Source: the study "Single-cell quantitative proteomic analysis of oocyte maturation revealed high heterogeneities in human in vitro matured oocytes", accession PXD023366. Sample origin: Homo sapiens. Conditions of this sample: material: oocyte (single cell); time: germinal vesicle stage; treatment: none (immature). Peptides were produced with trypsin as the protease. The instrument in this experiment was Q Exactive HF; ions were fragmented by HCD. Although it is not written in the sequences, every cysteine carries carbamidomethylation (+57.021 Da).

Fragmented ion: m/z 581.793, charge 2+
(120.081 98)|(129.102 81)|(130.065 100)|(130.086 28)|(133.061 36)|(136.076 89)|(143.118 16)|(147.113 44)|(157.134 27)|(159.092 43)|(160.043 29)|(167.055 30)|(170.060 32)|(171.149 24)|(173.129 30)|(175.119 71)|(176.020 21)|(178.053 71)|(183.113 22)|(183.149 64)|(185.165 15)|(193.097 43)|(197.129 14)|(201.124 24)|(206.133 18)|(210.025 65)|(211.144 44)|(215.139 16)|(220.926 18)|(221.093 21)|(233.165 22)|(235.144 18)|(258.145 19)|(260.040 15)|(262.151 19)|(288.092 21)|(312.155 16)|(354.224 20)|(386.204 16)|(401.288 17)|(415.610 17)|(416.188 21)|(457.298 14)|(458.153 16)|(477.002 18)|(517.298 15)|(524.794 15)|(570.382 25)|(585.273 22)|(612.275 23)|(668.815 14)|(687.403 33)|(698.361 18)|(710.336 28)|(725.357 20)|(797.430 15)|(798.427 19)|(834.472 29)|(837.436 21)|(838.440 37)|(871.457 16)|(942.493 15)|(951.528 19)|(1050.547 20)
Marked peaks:
120.08  F immonium
136.08  Y immonium
129.10  y1-H2O
147.11  y1
193.10  a2
130.09  y1-NH3
221.09  b2
871.46  y7
942.49  y8
Interpretation: GYAYIEFATK [probable]
Modifications: none
Formula: C56H79N11O16
Theoretical neutral mass: 1161.5706 Da
Matched intensity: 23%
Bond coverage: 3 of 9
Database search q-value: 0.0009
Protein's organism: Homo sapiens
Precursor neutral mass: 1161.571 Da
Residues whose order the peaks leave open: G1-Y2, Y4-T9